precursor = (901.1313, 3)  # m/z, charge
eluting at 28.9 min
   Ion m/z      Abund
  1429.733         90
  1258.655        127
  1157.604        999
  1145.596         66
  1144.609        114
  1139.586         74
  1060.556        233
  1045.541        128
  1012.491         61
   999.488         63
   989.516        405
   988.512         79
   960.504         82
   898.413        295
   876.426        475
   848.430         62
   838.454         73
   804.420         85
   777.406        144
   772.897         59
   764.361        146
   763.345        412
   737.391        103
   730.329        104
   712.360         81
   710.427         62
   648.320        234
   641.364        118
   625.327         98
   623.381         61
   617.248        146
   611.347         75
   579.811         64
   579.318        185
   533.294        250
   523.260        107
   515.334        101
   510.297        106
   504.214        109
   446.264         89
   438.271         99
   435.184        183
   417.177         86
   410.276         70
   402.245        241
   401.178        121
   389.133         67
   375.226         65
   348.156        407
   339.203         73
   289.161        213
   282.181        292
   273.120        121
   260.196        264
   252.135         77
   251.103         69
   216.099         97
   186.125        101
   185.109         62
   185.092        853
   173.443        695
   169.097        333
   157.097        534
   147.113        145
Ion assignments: 147.11 = y1+ +K | 260.20 = y2+ +I | 375.23 = y3+ +D | 446.26 = y4+ +A | 533.29 = y5+ +S | 648.32 = y6+ +D | 763.35 = y7+ +D | 876.43 = y8+ +I | 989.52 = y9+ +I | 1060.56 = y10+ +A | 1157.60 = y11+ +P | 1258.66 = y12+ +T | 1429.73 = y14+ +GN | 185.09 = b2+ +(+26.02)-SA | 348.16 = b3+ +Y | 435.18 = b4+ +S | 988.51 = b10+ | 1045.54 = b11+ +G | 523.26 = b11++ | 1144.61 = b12+ +V | 772.90 = b17++ | 1139.59 = y11-H2O+ | 417.18 = b4-H2O+ | 504.21 = b5-H2O+ | 764.36 = b17-NH3++ | 848.43 = b19-NH3++ | 157.10 = a2+ | 169.10 = int. PA | 186.13 = int. GK | 216.10 = int. NT | 251.10 = int. YS | 273.12 = int. GNT | 282.18 = int. PAI | 339.20 = int. PAIG | 389.13 = int. DDSA | 410.28 = int. KPAI | 438.27 = int. PAIGV | 510.30 = int. PAIID
Peptide call: (+26.02)-SAYSSGKPAIGVGAGNTPAIIDDSADIK (probable)
Precursor error: +4.2 ppm | Bonds covered: 19 of 27 | Order not shown by the fragments: S1-A2, S5-I10, G13-A14, G15-N16

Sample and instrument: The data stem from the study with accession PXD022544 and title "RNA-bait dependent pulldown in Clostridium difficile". The sample originates from Clostridioides difficile 630. Recorded for this sample: strain: 630; material: cell lysate; extract: RNA-bait pull-down eluate (streptavidin beads). The proteins were cleaved with trypsin. Precursors were fragmented using HCD; instrument: Orbitrap Fusion.